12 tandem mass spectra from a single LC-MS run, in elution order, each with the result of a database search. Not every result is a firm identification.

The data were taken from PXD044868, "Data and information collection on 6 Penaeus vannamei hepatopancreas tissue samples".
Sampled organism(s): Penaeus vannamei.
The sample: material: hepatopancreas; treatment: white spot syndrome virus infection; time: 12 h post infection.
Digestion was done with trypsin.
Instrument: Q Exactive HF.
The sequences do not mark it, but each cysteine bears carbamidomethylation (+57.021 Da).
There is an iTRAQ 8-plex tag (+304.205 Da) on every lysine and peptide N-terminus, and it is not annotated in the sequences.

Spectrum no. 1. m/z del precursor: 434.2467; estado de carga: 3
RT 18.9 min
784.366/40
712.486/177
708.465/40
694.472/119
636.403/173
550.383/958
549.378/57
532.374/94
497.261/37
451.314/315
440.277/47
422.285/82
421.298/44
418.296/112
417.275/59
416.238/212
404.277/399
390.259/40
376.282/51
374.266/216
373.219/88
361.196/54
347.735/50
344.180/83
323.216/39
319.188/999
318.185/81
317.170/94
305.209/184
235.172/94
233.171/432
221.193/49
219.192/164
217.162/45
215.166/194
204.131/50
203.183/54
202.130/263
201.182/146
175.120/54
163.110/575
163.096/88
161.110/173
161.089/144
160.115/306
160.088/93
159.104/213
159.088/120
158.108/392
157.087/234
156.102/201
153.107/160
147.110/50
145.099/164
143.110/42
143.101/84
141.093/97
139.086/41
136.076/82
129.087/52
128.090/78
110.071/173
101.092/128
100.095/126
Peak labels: no ion series assigned
Possible identities: unidentified

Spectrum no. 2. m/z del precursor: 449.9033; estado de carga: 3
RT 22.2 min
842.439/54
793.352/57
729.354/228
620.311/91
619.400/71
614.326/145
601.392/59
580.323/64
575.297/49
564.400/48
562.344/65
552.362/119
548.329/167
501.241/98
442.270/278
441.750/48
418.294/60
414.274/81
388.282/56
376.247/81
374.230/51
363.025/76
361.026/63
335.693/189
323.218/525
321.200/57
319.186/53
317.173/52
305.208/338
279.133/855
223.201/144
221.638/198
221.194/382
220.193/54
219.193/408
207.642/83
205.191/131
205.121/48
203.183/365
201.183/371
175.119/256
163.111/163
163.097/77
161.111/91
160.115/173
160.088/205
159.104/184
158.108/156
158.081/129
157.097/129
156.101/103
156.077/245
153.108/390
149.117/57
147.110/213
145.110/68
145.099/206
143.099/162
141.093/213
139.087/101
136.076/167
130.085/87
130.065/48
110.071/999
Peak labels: no ion series assigned
Possible identities: no reliable match

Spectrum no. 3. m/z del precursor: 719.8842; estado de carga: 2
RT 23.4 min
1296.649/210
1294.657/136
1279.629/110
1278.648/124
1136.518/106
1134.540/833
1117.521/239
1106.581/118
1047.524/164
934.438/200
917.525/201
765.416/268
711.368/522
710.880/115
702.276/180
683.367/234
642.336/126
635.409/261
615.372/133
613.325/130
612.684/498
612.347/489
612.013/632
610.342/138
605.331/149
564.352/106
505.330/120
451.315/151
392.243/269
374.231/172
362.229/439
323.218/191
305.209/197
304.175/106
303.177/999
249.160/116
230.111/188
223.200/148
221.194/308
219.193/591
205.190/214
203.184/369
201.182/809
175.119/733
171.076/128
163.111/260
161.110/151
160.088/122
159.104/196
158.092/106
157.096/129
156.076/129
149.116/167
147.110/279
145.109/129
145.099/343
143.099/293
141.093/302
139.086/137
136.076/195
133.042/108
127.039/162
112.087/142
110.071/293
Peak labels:
230.111,y2 +PN
642.336,y5 +QQR
934.438,y7 +YE
1047.524,y8 +L
392.243,b1 +S
505.330,b2 +L
605.331,b7^2+
710.880,precursor-H2O^2+
711.368,precursor-NH3^2+
112.087,Imm-R-NH3
136.076,Imm-Y
Possible identities: {"SLYEQQRPN": "long shot", "SLGFFSSFSR": "long shot"}
More than one peptide fits the precursor and some of the fragments.

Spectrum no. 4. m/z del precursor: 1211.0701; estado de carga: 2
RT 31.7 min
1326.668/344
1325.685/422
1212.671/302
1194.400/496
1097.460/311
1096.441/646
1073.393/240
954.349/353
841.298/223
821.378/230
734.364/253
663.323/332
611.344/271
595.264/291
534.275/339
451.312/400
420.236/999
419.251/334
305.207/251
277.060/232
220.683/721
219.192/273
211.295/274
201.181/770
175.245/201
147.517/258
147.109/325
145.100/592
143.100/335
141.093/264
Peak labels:
451.312,y1 +K
611.344,y2 +C
1325.685,y9
420.236,b1 +N[Deamidated]
534.275,b2 +N
663.323,b3 +E
734.364,b4 +A
821.378,b5 +S
1096.441,b7 +CD
Possible identities: {"N[Deamidated]NEASCDPTSGVCLCK": "toss-up", "NN[Deamidated]EASCDPTSGVCLCK": "long shot"}
The fragments leave the site open.

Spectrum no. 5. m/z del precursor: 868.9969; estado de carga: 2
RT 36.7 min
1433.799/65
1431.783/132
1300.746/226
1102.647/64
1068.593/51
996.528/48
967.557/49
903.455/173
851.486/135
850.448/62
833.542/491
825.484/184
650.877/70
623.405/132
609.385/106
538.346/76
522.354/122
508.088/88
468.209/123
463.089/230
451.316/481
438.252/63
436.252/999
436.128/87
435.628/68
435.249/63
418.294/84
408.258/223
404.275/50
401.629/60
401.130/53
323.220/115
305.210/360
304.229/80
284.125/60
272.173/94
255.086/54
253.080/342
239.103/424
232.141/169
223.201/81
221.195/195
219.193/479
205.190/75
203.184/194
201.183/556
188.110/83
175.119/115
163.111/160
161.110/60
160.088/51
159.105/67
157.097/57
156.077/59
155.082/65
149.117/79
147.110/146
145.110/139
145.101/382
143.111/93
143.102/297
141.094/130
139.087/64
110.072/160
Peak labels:
451.316,y1 +K
522.354,y2 +A
623.405,y3 +T
833.542,y5 +PL
1102.647,y8 +GPD
1300.746,y10 +PT
650.877,y10^2+
436.252,b1 +M
903.455,b6
408.258,a1
468.209,int(PTGPD)
Possible identities: {"MPTGPDPLTAK via the M+1 peak": "near certain"}
Share of listed intensity explained: 30%

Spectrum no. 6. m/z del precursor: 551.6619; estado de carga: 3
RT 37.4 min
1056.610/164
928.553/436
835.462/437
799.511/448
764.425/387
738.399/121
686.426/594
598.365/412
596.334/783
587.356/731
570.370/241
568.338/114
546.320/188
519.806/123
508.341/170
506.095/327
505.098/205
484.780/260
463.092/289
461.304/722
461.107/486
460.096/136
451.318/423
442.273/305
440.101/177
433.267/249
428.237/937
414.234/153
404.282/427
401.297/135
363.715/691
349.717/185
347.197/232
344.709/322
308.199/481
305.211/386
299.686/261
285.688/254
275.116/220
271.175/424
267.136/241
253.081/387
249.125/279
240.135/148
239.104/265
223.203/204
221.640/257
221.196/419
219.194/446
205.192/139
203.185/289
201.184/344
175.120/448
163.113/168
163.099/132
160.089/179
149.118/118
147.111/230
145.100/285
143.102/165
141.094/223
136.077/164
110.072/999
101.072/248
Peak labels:
451.318,y1 +K
508.341,y2 +G
738.399,y4 +DD
442.273,b1 +H
221.640,b1^2+
271.175,b2^2+ +V
344.709,b3^2+ +F
110.072,Imm-H
305.211,intact tag
Possible identities: {"HVFLLDDGK via the M+1 peak": "toss-up"}

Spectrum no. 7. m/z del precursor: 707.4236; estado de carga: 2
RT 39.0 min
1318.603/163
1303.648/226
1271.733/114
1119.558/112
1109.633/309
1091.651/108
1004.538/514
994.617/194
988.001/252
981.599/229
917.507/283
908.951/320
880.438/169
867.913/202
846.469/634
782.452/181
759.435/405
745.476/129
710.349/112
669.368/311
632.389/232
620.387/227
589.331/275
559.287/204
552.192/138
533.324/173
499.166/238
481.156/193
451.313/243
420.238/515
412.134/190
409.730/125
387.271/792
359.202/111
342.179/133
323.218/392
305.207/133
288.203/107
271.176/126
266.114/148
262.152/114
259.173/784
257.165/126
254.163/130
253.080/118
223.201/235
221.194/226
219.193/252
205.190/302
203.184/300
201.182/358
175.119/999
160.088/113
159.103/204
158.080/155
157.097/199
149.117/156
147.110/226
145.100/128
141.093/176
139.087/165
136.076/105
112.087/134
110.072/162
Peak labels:
175.119,y1 +R
262.152,y2 +S
359.202,y3 +P
669.368,y7
782.452,y8 +L
994.617,y10 +LV
420.238,b1 +D
533.324,b2 +L
632.389,b3 +V
745.476,b4 +L
342.179,y3-NH3
112.087,Imm-R-NH3
Possible identities: {"DLVLPGGVPSR": "near certain"}
Error: +2.3 ppm; Share of listed intensity explained: 21%

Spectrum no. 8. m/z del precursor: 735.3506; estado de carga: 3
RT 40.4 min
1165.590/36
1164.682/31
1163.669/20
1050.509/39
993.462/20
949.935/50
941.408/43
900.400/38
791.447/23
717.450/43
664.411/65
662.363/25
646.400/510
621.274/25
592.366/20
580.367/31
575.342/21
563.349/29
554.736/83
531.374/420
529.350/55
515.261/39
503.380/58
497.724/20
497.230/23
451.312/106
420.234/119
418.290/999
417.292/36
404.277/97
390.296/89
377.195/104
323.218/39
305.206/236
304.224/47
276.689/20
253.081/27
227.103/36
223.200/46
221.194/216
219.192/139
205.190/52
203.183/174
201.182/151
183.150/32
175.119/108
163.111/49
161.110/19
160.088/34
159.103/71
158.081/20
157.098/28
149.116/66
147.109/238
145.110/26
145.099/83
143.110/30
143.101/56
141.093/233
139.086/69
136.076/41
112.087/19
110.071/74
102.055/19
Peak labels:
175.119,y1 +R
377.195,y3 +AM
621.274,y5 +ED
993.462,y8 +RTD
497.230,y8^2+
554.736,y9^2+ +D
900.400,y16^2+
404.277,b1 +V
592.366,b3 +ST
102.055,Imm-E
112.087,Imm-R-NH3
Possible identities: {"VSTIFAGDDRTDEDAMR via the M+1 peak": "long shot"}

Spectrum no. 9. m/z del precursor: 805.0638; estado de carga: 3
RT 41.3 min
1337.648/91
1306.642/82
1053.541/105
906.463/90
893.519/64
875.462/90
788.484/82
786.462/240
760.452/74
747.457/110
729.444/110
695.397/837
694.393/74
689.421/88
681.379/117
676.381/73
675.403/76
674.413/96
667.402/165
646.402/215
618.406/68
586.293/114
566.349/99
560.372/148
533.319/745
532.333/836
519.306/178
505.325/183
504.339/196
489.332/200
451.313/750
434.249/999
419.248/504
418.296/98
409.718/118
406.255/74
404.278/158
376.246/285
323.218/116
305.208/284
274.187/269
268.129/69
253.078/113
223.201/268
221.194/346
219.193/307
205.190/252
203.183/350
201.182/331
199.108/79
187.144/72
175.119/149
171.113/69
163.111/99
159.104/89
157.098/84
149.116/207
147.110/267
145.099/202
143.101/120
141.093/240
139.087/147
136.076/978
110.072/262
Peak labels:
451.313,y1 +K
566.349,y2 +D
681.379,y3 +D
409.718,y4^2+ +H
875.462,y5 +G
404.278,b1 +V
519.306,b2 +D
689.421,b4 +GL
906.463,b6 +CG
1053.541,b7 +F
110.072,Imm-H
136.076,Imm-Y
Possible identities: {"VDGLCGFYTGYGHDDK via the M+1 peak": "near certain"}
Share of listed intensity explained: 21%

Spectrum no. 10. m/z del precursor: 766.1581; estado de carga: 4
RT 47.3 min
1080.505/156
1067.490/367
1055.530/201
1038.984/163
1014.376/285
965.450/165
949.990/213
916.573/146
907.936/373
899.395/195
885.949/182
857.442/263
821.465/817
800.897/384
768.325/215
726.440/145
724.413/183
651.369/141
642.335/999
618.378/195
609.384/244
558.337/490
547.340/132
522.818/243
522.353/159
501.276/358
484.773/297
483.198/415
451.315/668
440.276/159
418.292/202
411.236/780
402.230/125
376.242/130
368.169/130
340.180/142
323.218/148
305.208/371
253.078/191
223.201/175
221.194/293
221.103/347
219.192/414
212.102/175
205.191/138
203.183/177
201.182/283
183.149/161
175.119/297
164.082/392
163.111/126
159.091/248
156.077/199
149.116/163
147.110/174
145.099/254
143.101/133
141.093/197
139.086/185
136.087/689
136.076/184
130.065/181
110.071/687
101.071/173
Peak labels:
451.315,y1 +K
609.384,y3 +GT
724.413,y4 +N[Deamidated]
821.465,y5 +P
411.236,y5^2+
418.292,b1 +L
547.340,b2 +E
618.378,b3 +A
800.897,b12^2+
857.442,b13^2+ +I
885.949,b14^2+ +G
949.990,b15^2+ +Q
402.230,y5-H2O^2+
1055.530,b17-H2O^2+
101.071,Imm-Q
110.071,Imm-H
Possible identities: {"LEALGASCELHDIGQQTLPN[Deamidated]GTK": "likely"}

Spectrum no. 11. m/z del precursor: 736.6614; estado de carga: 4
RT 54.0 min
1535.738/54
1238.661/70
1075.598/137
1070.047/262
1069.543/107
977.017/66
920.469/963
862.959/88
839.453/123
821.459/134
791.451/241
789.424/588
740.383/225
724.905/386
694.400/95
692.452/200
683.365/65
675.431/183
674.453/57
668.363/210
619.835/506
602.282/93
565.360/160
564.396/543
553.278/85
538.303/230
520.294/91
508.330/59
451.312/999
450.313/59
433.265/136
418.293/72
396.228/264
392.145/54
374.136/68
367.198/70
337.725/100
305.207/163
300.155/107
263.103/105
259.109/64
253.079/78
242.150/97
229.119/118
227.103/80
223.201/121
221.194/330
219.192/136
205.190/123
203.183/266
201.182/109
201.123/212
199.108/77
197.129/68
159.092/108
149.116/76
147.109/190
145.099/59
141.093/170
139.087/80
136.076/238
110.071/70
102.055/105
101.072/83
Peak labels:
451.312,y1 +K
564.396,y2 +I
692.452,y3 +Q
675.431,b4
1075.598,b7 +RED
538.303,b7^2+
1238.661,b8 +Y
619.835,b8^2+
668.363,b9^2+ +P
724.905,b10^2+ +I
789.424,b11^2+ +E
862.959,b12^2+ +F
920.469,b13^2+ +D
977.017,b14^2+ +I
1070.047,b16^2+ +AD
201.123,int(DI-CO)
229.119,int(DI)
242.150,int(LQ)
263.103,int(FD)
300.155,int(DIA)
392.145,int(EFD)
602.282,int(PIEFD)
101.072,Imm-Q
102.055,Imm-E
136.076,Imm-Y
Possible identities: {"SVAIREDYPIEFDIADLQIK": "near certain"}
Error: -1.7 ppm; Share of listed intensity explained: 59%

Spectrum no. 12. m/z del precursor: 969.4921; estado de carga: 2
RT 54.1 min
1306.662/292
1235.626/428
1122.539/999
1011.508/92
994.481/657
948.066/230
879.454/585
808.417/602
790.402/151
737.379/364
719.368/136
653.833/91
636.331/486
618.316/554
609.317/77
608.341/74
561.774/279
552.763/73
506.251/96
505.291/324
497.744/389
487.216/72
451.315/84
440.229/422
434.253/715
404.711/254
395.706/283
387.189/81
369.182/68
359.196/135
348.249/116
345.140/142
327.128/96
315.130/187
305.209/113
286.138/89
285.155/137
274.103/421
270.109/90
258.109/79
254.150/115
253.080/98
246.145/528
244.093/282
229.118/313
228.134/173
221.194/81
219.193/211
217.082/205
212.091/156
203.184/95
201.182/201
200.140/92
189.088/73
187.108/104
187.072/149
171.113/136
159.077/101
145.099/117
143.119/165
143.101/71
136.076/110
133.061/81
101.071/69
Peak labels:
246.145,y2 +NL
434.253,b1 +E
505.291,b2 +A
636.331,b3 +M
737.379,b4 +T
808.417,b5 +A
879.454,b6 +A
994.481,b7 +D
1122.539,b8 +Q
1235.626,b9 +L
1306.662,b10 +A
228.134,y2-H2O
229.118,y2-NH3
618.316,b3-H2O
719.368,b4-H2O
790.402,b5-H2O
608.341,a3
143.119,int(GI-CO)
159.077,int(AS)
171.113,int(GI)
187.072,int(AD)
189.088,int(SE-CO)
217.082,int(SE)
244.093,int(DQ)
258.109,int(AAD)
274.103,int(SEG)
285.155,int(GIN)
315.130,int(ADQ)
345.140,int(ASEG)
387.189,int(SEGI)
101.071,Imm-Q
Possible identities: {"EAMTAADQLASEGINL": "near certain"}
Error: -1.1 ppm; Share of listed intensity explained: 67%